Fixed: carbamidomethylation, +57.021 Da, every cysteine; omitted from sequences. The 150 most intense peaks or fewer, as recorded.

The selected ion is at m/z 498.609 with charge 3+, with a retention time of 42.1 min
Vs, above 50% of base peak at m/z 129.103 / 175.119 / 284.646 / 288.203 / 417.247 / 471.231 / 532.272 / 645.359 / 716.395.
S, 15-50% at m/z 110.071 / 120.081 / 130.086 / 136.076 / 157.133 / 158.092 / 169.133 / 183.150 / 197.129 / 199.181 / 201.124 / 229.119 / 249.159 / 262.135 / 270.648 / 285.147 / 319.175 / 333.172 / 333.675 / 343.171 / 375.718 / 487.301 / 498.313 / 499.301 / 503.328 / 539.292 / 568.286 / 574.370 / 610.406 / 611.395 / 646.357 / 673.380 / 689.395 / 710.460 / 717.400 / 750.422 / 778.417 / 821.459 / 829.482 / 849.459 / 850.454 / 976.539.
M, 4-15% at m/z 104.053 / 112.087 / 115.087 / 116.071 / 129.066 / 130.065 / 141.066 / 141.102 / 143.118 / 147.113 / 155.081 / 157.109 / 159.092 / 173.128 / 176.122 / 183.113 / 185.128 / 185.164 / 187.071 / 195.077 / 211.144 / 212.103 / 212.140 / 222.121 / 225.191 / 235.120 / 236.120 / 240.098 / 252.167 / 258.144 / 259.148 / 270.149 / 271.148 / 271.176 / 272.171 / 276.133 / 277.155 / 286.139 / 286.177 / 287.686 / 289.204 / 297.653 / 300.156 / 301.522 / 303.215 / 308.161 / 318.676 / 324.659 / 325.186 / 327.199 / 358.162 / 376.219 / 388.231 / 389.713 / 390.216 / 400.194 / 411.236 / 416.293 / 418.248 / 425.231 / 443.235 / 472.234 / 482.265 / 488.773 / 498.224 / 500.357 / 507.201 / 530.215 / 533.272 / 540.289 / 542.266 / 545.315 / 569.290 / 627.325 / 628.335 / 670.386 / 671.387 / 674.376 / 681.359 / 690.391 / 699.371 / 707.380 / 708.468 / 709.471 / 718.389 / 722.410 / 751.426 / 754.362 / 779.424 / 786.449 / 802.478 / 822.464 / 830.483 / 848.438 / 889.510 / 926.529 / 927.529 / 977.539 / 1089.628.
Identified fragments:
ion	m/z
imm(R-NH3)	112.087
y_1-H2O	157.109
internal LA-CO	157.133
y_1-NH3	158.092
y_1	175.119
y_1 M+1	176.122
internal PL-CO	183.150
internal LA	185.128
b_2	187.071
internal LD-CO	201.124
internal PL	211.144
internal LD	229.119
b_4 2+	236.120
y_2-NH3	271.176
b_5-NH3 2+	276.133
b_5 2+	284.646
b_5 2+ M+1	285.147
y_2	288.203
y_2 M+1	289.204
internal ALD	300.156
b_6-NH3 2+	324.659
b_6 2+	333.172
b_6 2+ M+1	333.675
b_3	343.171
internal LDE	358.162
b_7 2+	389.713
b_7 2+ M+1	390.216
internal DRQ	400.194
y_3	417.247
y_3 M+1	418.248
b_8 2+	425.231
a_4	443.235
b_4	471.231
b_4 M+1	472.234
y_4	532.272
y_4 M+1	533.272
b_10 2+	539.292
a_5	540.289
b_5	568.286
b_5 M+1	569.290
y_5-NH3	628.335
y_5	645.359
y_6-NH3	699.371
y_6	716.395
y_6 M+1	717.400
a_7	750.422
a_7 M+1	751.426
b_7	778.417
b_7 M+1	779.424
a_8	821.459
a_8 M+1	822.464
y_7	829.482
y_7 M+1	830.483
b_8	849.459
y_8	926.529
y_8 M+1	927.529
Proposed sequence: ADRQPPLALDELR (0.99)
Modified residues: none | Formula: C64H108N20O21 | Monoisotopic mass: 1492.7998 Da | Share of listed intensity explained: 53% | Precursor neutral mass: 1492.805 Da
Probably co-isolated: KYLLSSLDASLKR [z=3] - y_2 303.215, y_4 503.328, y_5 574.370, y_6 689.395, y_7 802.478, y_8 889.510, y_9 976.539, y_10 1089.628

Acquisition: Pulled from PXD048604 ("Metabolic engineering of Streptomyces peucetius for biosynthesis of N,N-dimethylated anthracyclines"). Species: Streptomyces peucetius subsp. caesius. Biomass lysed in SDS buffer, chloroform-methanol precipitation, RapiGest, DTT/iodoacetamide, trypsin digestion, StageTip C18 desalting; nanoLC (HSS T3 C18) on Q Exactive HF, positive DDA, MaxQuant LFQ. Proteins were subjected to digestion with trypsin. Fragmentation was carried out by HCD, with Q Exactive HF as the instrument.